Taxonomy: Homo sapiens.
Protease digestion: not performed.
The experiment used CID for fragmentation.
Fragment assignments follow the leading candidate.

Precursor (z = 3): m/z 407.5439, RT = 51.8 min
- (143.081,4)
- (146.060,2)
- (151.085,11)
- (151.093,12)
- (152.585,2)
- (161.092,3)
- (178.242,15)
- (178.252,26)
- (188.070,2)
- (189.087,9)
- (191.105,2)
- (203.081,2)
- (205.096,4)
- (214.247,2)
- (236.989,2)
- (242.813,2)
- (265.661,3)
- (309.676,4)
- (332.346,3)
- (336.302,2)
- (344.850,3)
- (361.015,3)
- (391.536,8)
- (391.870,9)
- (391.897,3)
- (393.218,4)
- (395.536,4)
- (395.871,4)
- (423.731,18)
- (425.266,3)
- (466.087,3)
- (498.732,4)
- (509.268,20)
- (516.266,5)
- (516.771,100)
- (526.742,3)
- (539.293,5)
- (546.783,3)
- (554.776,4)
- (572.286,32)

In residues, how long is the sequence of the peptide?
9 residues.

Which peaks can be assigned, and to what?
161.092 [a2], 189.087 [b2], 205.096 [y1], 309.676 [y4²⁺], 344.850 [y7³⁺], 423.731 [y6²⁺], 516.771 [y7²⁺]

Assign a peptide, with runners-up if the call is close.
STWIDRTRW
Assignment confidence: near certain, 99%